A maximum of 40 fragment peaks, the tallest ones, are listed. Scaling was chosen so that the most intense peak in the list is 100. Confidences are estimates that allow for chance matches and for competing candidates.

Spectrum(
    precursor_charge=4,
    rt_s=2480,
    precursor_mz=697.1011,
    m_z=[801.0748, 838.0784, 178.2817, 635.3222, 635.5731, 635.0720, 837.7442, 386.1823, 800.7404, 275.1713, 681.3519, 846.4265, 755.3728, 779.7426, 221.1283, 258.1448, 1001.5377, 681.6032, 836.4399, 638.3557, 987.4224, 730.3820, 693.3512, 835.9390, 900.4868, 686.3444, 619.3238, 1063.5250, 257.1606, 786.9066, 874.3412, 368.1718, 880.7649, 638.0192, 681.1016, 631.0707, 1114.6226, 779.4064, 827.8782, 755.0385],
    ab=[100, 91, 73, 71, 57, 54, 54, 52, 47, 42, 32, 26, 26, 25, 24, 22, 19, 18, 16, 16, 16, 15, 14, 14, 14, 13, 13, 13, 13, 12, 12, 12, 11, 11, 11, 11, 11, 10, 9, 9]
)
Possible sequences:
#1 TFHPDM[Oxidation]EIKVEDNVLTVARPSDQK, highly likely, 90%
Mods: oxidation on M6 | Monoisotopic mass: 2784.3752 Da | Precursor mass error: +0.0 ppm | Bond coverage: 10 of 23 | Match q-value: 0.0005 | Precursor neutral mass: 2784.375 Da
Interpreted peaks: {"y21+++ isotope": 801.0748, "b22+++ isotope": 838.0784, "y22++++ isotope": 635.3222, "y22++++ 2nd isotope": 635.5731, "y22++++": 635.0720, "b22+++": 837.7442, "b3+": 386.1823, "y21+++": 800.7404, "y2+": 275.1713, "precursor-CH4SO++++ isotope": 681.3519, "y22+++": 846.4265, "a2+": 221.1283, "y2-NH3+": 258.1448, "y9+": 1001.5377, "precursor-CH4SO++++ 2nd isotope": 681.6032, "y15++ isotope": 836.4399, "y17+++ isotope": 638.3557, "b8+": 987.4224, "y6+": 730.3820, "y15++": 835.9390, "y8+": 900.4868, "y2-H2O+": 257.1606, "b7+": 874.3412, "b3-H2O+": 368.1718, "y17+++": 638.0192, "precursor-CH4SO++++": 681.1016, "y10+": 1114.6226, "b14-NH3++": 827.8782}

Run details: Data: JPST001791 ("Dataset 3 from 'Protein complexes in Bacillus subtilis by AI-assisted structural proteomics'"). Species of origin: Bacillus subtilis subsp. subtilis str. 168. Conditions of this sample: strain: 168; material: cells, soluble proteome; treatment: in-cell crosslinking with DSSO; extract: crosslinked peptides enriched by cation exchange and size exclusion chromatography. Digested with trypsin. The mass spectrometer used for acquisition was Orbitrap Fusion Lumos.